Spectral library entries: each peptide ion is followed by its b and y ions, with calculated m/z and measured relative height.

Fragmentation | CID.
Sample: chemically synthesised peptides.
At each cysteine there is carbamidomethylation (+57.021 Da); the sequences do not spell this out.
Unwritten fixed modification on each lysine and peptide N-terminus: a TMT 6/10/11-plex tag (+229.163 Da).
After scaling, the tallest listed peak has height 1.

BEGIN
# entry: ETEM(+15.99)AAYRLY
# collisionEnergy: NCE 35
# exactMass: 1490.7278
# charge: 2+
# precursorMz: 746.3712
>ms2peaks
567.2684,1.000 [y_9^2] 589.3031,0.500 [b_3] 599.2922,1.000 [b_8^2] 655.8342,1.000 [b_9^2]
END

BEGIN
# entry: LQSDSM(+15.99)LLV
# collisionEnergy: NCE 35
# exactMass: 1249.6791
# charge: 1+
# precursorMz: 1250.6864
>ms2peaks
471.3128,0.070 [b_2] 558.3448,0.040 [b_3] 673.3718,0.570 [b_4] 760.4039,0.130 [b_5] 907.4393,0.200 [b_6] 908.4393,0.030 [y_8] 1020.5233,0.450 [b_7] 1133.6074,1.000 [b_8]
END

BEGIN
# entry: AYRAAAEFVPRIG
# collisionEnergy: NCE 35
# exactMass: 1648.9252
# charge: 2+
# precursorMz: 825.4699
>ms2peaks
301.2073,0.090 [b_1] 345.2245,0.070 [y_3] 417.2452,0.010 [b_6^2] 442.2773,0.350 [y_4] 444.7505,0.020 [y_8^2] 464.2707,0.090 [b_2] 480.2691,0.030 [y_9^2] 481.7665,0.060 [b_7^2]
541.3456,0.140 [y_5] 555.3007,0.280 [b_8^2] 593.8382,0.050 [y_11^2] 604.8349,0.290 [b_9^2] 620.3718,0.210 [b_3] 653.3613,0.140 [b_10^2] 675.3699,0.130 [y_12^2] 688.4141,1.000 [y_6]
691.4089,0.070 [b_4] 731.4119,0.860 [b_11^2] 762.4460,0.960 [b_5] 787.9539,0.990 [b_12^2] 833.4831,0.100 [b_6] 888.4938,0.080 [y_8] 959.5309,0.170 [y_9] 962.5257,0.810 [b_7]
1030.5680,0.360 [y_10] 1109.5941,0.280 [b_8] 1186.6691,0.020 [y_11] 1208.6625,0.750 [b_9] 1305.7153,0.030 [b_10]
END

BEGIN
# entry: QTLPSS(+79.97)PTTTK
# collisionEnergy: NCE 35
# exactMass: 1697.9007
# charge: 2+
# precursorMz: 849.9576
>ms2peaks
358.2288,0.110 [b_1] 376.2757,0.180 [y_1] 459.2765,0.200 [b_2] 477.3234,0.130 [y_2] 564.2810,0.040 [y_8^2] 572.3605,0.710 [b_3] 578.3711,0.070 [y_3] 620.8230,0.020 [y_9^2]
669.4133,0.030 [b_4] 679.4188,0.020 [y_4] 756.4453,0.140 [b_5] 776.4716,1.000 [y_5] 943.4699,0.040 [y_6] 1030.5020,0.170 [y_7] 1121.5441,0.010 [b_8] 1127.5547,0.400 [y_8]
1240.6388,0.050 [y_9] 1323.6395,0.040 [b_10] 1341.6864,0.050 [y_10]
END

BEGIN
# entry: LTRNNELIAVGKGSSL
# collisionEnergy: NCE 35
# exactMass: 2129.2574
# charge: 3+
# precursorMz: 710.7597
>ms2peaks
219.1339,0.012 [y_2] 300.7052,0.035 [b_3^2] 343.2543,0.047 [b_1] 357.7266,0.035 [b_4^2] 389.2370,0.035 [y_6^2] 414.7481,0.059 [b_5^2] 438.7712,0.082 [y_7^2] 444.3019,0.035 [b_2]
474.2898,0.035 [y_8^2] 479.2694,0.835 [b_6^2] 530.8318,0.024 [y_9^2] 535.8114,0.577 [b_7^2] 587.3738,0.024 [y_10^2] 592.3535,0.670 [b_8^2] 600.4031,0.047 [b_3] 627.8720,1.000 [b_9^2]
651.8951,0.071 [y_11^2] 677.4062,0.647 [b_10^2] 714.4460,0.024 [b_4] 720.4453,0.118 [y_5] 777.4668,0.977 [y_6] 828.4889,0.024 [b_5] 843.9886,0.024 [y_14^2] 876.5352,0.577 [y_7]
884.5459,0.106 [b_12^2] 894.5125,0.129 [y_15^2] 913.0566,0.059 [b_13^2] 947.5723,0.647 [y_8] 956.5726,0.059 [b_14^2] 957.5315,0.106 [b_6] 1060.6564,0.165 [y_9] 1070.6156,0.165 [b_7]
1173.7405,0.094 [y_10] 1183.6996,0.118 [b_8] 1254.7367,0.118 [b_9] 1302.7831,0.012 [y_11] 1353.8052,0.059 [b_10]
END

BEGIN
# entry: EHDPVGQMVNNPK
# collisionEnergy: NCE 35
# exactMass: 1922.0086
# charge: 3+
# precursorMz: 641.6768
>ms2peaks
237.1679,0.020 [y_2^2] 248.6395,0.030 [b_2^2] 306.1530,0.010 [b_3^2] 351.2108,0.030 [y_4^2] 354.6794,0.020 [b_4^2] 359.2128,0.020 [b_1] 376.2757,0.100 [y_1] 400.7450,0.020 [y_5^2]
404.2136,0.040 [b_5^2] 432.7243,0.050 [b_6^2] 466.2653,0.030 [y_6^2] 473.3285,0.960 [y_2] 496.2717,0.040 [b_2] 496.7536,0.340 [b_7^2] 530.2946,0.020 [y_7^2] 558.8053,0.060 [y_8^2]
562.2738,0.580 [b_8^2] 587.3714,0.200 [y_3] 608.3395,0.030 [y_9^2] 611.2986,0.560 [b_3] 656.8658,0.040 [y_10^2] 668.8295,0.340 [b_10^2] 701.4144,0.410 [y_4] 708.3514,0.030 [b_4]
714.3793,0.030 [y_11^2] 725.8510,1.000 [b_11^2] 774.3773,0.050 [b_12^2] 782.9088,0.020 [y_12^2] 800.4828,0.160 [y_5] 807.4199,0.090 [b_5] 864.4413,0.040 [b_6] 931.5233,0.040 [y_6]
992.4999,0.050 [b_7] 1116.6033,0.020 [y_8] 1123.5404,0.030 [b_8] 1222.6088,0.020 [b_9] 1336.6517,0.030 [b_10]
END

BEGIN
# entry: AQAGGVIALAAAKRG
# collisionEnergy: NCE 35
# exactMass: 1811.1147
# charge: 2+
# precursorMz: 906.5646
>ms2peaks
301.2073,0.139 [b_1] 429.2659,0.361 [b_2] 458.3005,0.056 [y_7^2] 500.3030,0.250 [b_3] 550.3611,0.056 [y_9^2] 557.3245,0.139 [b_4] 589.3983,0.194 [y_3] 599.8953,0.028 [y_10^2]
614.3459,0.333 [b_5] 628.4060,0.083 [y_11^2] 660.4354,0.250 [y_4] 692.4353,0.083 [y_13^2] 713.4144,0.667 [b_6] 731.4725,0.250 [y_5] 756.4646,0.222 [y_14^2] 790.9980,0.167 [b_13^2]
802.5096,0.389 [y_6] 826.4984,0.611 [b_7] 869.0486,0.722 [b_14^2] 897.5355,1.000 [b_8] 915.5937,0.222 [y_7] 986.6309,0.444 [y_8] 1010.6196,0.278 [b_9] 1081.6567,0.194 [b_10]
1099.7148,0.556 [y_9] 1152.6938,0.139 [b_11] 1198.7833,0.111 [y_10] 1223.7310,0.083 [b_12] 1255.8048,0.167 [y_11] 1312.8263,0.472 [y_12] 1383.8634,0.278 [y_13] 1511.9219,0.306 [y_14]
1580.9889,0.028 [b_13]
END

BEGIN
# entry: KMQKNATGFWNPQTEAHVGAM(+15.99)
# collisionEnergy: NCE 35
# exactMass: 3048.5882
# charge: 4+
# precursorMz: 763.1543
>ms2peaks
237.0903,0.010 [y_2] 294.1118,0.020 [y_3] 393.1802,0.030 [y_4] 423.7672,0.020 [b_3^2] 497.3091,0.030 [b_7^3] 516.3163,0.020 [b_8^3] 528.7426,0.280 [y_10^2] 530.2391,0.060 [y_5]
565.3391,0.120 [b_9^3] 585.7640,0.020 [y_11^2] 587.4281,0.030 [b_1] 601.2762,0.070 [y_6] 602.3962,0.030 [b_4^2] 627.3655,0.130 [b_10^3] 659.4176,0.120 [b_5^2] 665.3798,0.930 [b_11^3]
678.8037,0.010 [y_12^2] 694.9362,0.020 [b_6^2] 697.7307,0.060 [b_12^3] 730.3188,0.720 [y_7] 735.3634,0.140 [y_18^3] 740.4169,0.280 [b_13^3] 745.4600,0.080 [b_7^2] 752.3379,0.030 [y_13^2]
773.9708,0.040 [b_8^2] 817.1137,0.060 [b_15^3] 831.3665,0.160 [y_8] 840.7927,0.080 [b_16^3] 847.5049,0.090 [b_9^2] 886.4790,0.130 [b_17^3] 919.5018,0.060 [b_18^3] 923.9125,0.010 [y_17^2]
938.5090,0.060 [b_19^3] 940.5446,0.190 [b_10^2] 959.4251,0.050 [y_9] 962.1880,0.070 [b_20^3] 997.5661,1.000 [b_11^2] 1056.4779,0.230 [y_10] 1102.5414,0.020 [y_18^2] 1110.1217,0.010 [b_13^2]
1170.5208,0.020 [y_11] 1225.1669,0.010 [b_15^2] 1260.6854,0.030 [b_16^2]
END